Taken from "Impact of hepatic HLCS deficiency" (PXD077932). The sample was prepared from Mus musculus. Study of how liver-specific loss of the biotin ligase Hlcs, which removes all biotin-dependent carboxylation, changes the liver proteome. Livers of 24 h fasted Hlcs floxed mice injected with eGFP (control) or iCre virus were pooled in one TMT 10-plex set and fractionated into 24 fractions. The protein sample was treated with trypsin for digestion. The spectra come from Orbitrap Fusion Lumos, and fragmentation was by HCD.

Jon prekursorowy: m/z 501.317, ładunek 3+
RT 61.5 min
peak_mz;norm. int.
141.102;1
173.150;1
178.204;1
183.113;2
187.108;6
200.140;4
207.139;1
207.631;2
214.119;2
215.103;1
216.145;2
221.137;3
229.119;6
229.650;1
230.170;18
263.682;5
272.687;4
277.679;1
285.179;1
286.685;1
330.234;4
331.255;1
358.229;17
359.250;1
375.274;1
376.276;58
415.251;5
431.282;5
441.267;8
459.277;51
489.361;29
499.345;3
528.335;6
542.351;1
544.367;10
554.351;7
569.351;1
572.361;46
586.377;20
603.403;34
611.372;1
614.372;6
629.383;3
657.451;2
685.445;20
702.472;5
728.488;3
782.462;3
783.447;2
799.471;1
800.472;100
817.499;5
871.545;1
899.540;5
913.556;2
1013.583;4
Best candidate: [TMT6plex]-QTILDVNLK[TMT6plex], probability 0.99
Modifications: a TMT 6/10/11-plex tag on the N-terminus and a TMT 6/10/11-plex tag on K9
Calculated mass: 1500.9281 Da
Matched intensity: 88%
Bond coverage: 8 of 8
Ions assigned:
800.472,b5
376.276,y1
459.277,b2
572.361,b3
603.403,y3
489.361,y2
685.445,b4
586.377,y3-NH3
230.170,whole tag
358.229,b1
544.367,a3
441.267,b2-H2O
554.351,b3-H2O
187.108,DV-CO internal
229.119,LD internal
702.472,y4
431.282,a2
899.540,b6
817.499,y5
1013.583,b7
330.234,a1
782.462,b5-H2O
214.119,VN internal
913.556,y6-NH3
783.447,b5-NH3
657.451,a4
871.545,a6
359.250,y1-NH3
215.103,DV internal